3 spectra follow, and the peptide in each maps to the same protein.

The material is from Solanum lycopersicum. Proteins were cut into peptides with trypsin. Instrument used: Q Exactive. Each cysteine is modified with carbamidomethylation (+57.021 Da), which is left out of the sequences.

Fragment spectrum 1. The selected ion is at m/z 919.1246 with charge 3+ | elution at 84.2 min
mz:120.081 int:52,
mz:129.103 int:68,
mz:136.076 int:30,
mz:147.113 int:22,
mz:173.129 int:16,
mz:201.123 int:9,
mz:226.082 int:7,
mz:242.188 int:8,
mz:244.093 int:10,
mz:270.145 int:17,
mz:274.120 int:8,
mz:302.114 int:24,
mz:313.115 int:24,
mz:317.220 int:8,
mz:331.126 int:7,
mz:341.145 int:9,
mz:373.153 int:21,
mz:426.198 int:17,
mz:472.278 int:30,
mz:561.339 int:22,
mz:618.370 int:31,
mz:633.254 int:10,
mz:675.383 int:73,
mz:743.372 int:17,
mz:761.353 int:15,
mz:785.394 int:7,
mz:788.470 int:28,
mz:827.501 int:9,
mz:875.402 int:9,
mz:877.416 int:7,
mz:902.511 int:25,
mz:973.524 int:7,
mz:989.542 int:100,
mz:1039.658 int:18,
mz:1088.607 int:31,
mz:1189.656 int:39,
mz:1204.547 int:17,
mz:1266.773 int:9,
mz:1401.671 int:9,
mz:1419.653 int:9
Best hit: ENSLKPQDYEGGTFTVSNLGGPFGIK
P(correct): 0.99
Interpreted peaks: y1 147.113, y3 317.220, y5 561.339, y6 618.370, y7 675.383, y8 788.470, y9 902.511, y10 989.542, y11 1088.607, y12 1189.656, b2 244.093, b3 331.126, b10 1204.547, b13 1419.653, y1-H2O 129.103, y2-H2O 242.188, b2-H2O 226.082, b3-H2O 313.115, b4-H2O 426.198, b16-NH3²⁺ 875.402, int SL-CO 173.129, int SL 201.123, int PQD 341.145, int PQDYE 633.254, imm(F) 120.081, imm(Y) 136.076

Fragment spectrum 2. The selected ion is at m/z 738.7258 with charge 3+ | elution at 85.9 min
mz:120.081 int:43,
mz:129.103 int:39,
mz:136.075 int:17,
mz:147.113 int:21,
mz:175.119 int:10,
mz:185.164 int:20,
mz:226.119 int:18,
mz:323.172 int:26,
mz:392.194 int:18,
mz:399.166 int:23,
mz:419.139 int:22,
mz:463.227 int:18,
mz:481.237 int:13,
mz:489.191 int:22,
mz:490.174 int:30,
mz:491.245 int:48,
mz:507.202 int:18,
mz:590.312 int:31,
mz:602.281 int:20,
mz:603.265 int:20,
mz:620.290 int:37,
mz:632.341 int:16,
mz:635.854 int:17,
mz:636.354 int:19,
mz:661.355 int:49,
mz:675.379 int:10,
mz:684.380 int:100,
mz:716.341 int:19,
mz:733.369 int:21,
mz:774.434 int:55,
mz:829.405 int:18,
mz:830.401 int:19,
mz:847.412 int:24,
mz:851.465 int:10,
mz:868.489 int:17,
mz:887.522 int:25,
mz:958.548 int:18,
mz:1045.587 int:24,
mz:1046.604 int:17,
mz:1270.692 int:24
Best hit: QFCAIINPPQSAILAVGSAEK
P(correct): 0.99
Interpreted peaks: y1 147.113, y5 491.245, y6 590.312, y7 661.355, y8 774.434, y9 887.522, y10 958.548, y11 1045.587, y13 1270.692, y13²⁺ 635.854, y14²⁺ 684.380, b4 507.202, b5 620.290, b6 733.369, b7 847.412, y1-H2O 129.103, y14-H2O²⁺ 675.379, b3-NH3 419.139, b4-H2O 489.191, b4-NH3 490.174, b5-H2O 602.281, b5-NH3 603.265, b6-NH3 716.341, b7-H2O 829.405, int PQ 226.119, int PPQ 323.172, int PPQSA 481.237, imm(F) 120.081, y13²⁺ M+1 636.354, b7-H2O M+1 830.401

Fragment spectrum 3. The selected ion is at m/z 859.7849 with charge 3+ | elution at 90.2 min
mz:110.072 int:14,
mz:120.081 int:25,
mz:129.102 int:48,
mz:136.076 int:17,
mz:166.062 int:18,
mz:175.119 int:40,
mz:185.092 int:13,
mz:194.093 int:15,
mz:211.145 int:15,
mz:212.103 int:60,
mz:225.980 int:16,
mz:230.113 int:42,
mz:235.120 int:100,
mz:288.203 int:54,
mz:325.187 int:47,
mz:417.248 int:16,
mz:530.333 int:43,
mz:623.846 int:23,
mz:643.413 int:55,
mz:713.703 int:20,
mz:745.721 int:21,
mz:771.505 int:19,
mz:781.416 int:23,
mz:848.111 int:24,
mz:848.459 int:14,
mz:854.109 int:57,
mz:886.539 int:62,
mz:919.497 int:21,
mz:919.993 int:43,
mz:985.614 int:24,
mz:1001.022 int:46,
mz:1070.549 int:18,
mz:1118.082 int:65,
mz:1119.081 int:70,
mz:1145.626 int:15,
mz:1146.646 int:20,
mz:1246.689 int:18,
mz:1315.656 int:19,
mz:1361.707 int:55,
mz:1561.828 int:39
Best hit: QTIPHYYLTVDTCVDKLIELR
P(correct): 0.99
Interpreted peaks: y1 175.119, y2 288.203, y3 417.248, y4 530.333, y5 643.413, y6 771.505, y7 886.539, y8 985.614, y9 1145.626, y10 1246.689, y10²⁺ 623.846, y11 1361.707, y13 1561.828, y13²⁺ 781.416, y15²⁺ 919.497, y16²⁺ 1001.022, y18²⁺ 1118.082, y18³⁺ 745.721, b2 230.113, b2-H2O 212.103, b3-H2O 325.187, parent-NH3³⁺ 854.109, int IP 211.145, int PH 235.120, imm(H) 110.072, imm(Y) 136.076, y15²⁺ M+1 919.993

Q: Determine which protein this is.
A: Acetyltransferase component of pyruvate dehydrogenase complex (LOC101244498, A0A3Q7H441).

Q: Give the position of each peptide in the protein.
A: QTIPHYYLTVDTCVDKLIELR (344-364), ENSLKPQDYEGGTFTVSNLGGPFGIK (455-480), QFCAIINPPQSAILAVGSAEK (481-501).

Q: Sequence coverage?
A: They account for 68 of the protein's 553 residues (12%).